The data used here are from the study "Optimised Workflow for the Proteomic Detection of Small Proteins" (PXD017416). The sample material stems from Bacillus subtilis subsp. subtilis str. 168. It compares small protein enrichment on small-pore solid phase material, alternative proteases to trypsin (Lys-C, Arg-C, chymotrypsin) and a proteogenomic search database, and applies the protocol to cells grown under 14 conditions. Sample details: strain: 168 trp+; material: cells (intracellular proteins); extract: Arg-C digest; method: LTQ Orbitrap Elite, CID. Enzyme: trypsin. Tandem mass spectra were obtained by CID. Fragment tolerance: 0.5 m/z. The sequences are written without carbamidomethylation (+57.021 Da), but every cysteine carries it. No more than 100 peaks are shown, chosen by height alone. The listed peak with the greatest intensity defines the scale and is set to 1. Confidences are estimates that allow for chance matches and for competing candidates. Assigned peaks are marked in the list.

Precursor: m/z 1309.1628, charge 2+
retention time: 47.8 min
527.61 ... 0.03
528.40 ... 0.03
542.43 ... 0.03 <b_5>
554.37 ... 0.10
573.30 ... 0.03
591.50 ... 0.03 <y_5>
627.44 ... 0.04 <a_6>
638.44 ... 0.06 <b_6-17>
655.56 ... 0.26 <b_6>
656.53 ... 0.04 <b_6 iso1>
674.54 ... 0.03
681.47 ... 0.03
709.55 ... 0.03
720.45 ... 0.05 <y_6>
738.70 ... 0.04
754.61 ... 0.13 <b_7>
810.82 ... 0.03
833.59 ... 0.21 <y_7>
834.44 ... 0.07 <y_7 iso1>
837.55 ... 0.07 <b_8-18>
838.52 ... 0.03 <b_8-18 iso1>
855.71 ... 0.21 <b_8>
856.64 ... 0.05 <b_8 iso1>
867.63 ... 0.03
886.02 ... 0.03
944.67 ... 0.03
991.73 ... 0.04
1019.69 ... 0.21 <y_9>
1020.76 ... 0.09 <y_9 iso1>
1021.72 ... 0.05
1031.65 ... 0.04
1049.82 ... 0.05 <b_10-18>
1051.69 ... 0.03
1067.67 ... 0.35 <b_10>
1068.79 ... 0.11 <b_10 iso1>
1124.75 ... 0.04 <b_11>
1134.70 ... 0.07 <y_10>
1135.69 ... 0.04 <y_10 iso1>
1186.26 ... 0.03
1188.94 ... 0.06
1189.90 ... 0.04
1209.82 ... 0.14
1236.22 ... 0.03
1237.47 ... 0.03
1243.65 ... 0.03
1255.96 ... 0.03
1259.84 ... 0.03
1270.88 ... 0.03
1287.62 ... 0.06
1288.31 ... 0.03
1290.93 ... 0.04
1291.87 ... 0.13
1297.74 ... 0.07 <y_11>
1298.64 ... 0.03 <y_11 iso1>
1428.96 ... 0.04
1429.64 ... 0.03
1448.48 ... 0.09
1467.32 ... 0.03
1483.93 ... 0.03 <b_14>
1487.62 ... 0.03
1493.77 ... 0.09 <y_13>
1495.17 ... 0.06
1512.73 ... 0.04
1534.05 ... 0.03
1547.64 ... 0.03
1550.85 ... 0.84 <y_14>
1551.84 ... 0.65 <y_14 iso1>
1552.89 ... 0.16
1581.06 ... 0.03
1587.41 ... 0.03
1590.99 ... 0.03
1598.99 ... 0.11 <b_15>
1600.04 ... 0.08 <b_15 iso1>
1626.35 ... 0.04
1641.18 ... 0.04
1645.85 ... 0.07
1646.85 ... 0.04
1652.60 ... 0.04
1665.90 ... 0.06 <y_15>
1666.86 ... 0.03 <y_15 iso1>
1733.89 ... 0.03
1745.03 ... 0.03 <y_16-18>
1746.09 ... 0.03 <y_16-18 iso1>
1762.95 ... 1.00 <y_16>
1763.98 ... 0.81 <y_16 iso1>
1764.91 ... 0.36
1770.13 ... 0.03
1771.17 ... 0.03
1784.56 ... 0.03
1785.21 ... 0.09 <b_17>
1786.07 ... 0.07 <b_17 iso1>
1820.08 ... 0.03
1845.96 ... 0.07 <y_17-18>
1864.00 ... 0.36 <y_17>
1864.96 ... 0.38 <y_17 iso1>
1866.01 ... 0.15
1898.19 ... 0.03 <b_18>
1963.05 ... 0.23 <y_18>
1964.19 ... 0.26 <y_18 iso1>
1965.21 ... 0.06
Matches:
1) TVKVNIVTPDGPVYDADIEMVSVR: 99%
PTMs: none | Formula: C115H189N29O38S | Theoretical neutral mass: 2616.3469 Da | Mass error: -13.7 ppm | Bond coverage: 13 of 23 | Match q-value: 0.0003 | Protein match: ATP synthase epsilon chain (atpC, P37812) | Location: 3-26 | Organism: Bacillus subtilis